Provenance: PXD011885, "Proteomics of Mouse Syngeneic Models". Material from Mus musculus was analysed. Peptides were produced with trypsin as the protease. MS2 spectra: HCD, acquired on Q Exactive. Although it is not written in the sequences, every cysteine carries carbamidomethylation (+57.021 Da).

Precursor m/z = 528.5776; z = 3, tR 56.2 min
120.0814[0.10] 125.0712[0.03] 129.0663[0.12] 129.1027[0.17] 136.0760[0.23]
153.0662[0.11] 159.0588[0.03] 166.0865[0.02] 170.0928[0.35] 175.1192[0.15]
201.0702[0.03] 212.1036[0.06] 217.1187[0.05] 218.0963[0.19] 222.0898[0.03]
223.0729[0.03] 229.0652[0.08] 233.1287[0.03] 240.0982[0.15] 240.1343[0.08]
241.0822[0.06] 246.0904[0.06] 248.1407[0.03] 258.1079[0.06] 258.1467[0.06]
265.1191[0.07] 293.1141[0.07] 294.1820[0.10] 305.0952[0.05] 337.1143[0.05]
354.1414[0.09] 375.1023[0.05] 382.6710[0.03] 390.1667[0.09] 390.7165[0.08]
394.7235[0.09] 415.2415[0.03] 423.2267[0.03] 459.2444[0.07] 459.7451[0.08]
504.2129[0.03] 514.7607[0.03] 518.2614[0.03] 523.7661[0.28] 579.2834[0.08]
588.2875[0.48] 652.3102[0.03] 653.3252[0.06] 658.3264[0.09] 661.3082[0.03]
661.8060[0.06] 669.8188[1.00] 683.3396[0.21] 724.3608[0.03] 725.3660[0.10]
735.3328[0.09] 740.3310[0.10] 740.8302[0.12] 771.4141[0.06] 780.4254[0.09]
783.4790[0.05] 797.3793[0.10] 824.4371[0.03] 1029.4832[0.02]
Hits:
* NMYEEEINETRR (confidence 0.99)
PTMs: none
Chemical formula: C64H102N20O25S
Precursor mass error: +4.0 ppm
Explained intensity: 50%
From protein: Lamin-B1 (Lmnb1, P14733)
Location: 211-222
Organism: Mus musculus
What each peak is:
immonium Y 136.0760
y1 175.1192
a2 218.0963
b2-17 229.0652
b2 246.0904
int(YE-28) 265.1191
int(YE) 293.1141
y6^2 394.7235
y3-17 415.2415
y7^2 459.2444
y7^2 M+1 459.7451
y8-18^2 514.7607
y8^2 523.7661
y9-18^2 579.2834
y9^2 588.2875
y5-17 658.3264
y10-17^2 661.3082
y10^2 669.8188
y11^2 735.3328
y6-17 771.4141